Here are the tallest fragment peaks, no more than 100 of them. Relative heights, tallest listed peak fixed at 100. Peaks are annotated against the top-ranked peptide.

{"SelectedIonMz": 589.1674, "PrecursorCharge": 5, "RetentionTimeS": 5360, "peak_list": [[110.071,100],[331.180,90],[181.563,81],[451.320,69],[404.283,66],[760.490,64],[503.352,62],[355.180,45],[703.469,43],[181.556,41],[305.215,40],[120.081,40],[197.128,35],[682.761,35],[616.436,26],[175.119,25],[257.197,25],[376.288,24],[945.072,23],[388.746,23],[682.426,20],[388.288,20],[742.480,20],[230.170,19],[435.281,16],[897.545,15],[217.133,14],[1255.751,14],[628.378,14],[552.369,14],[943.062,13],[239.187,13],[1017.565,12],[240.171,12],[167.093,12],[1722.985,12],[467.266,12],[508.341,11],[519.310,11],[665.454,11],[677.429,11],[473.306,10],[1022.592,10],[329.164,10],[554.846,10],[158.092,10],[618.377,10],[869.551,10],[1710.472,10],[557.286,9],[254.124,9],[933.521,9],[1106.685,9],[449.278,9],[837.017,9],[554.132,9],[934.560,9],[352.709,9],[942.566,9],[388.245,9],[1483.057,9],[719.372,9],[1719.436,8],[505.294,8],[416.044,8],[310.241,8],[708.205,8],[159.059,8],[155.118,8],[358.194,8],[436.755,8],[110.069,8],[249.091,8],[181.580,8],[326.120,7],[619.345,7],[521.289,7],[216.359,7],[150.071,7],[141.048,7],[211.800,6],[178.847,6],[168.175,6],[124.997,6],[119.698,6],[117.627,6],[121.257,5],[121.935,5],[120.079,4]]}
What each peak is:
| m/z | ion |
|---|---|
| 110.071 | imm H |
| 404.283 | b1 |
| 760.490 | b5 |
| 503.352 | b2 |
| 703.469 | b4 |
| 305.215 | whole tag |
| 120.081 | imm F |
| 682.761 | y12³⁺ M+1 |
| 616.436 | b3 |
| 175.119 | y1 |
| 376.288 | a1 |
| 682.426 | y12³⁺ |
| 742.480 | b5-H2O |
| 897.545 | b6 |
| 1255.751 | y8 |
| 628.378 | y8²⁺ |
| 677.429 | int(PFK(+304.21)) |
| 554.846 | y7²⁺ |
| 158.092 | y1-NH3 |
| 869.551 | a6 |
| 449.278 | b6²⁺ |
ID: (+304.21)-VVLSGHPFK(+304.21)IFTK(+304.21)MAVVR
Confidence in the match: 0.99
Runners-up: none
Molecular formula: C120[13C]21H232N28[15N]6O30S; Calculated mass: 2940.7921 Da; Intensity explained: 40%; Bonds covered: 9 of 17; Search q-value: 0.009; Taxon: Homo sapiens; Precursor neutral mass: 2940.801 Da

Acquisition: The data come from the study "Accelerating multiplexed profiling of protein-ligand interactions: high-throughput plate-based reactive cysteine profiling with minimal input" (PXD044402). Sample organism: Homo sapiens. Sample conditions: strain: HEK293T; material: cell lysate; extract: DBIA-labelled cysteine peptides, streptavidin enrichment. Proteins were proteolysed with trypsin. MS/MS on Orbitrap Eclipse, fragmentation by HCD.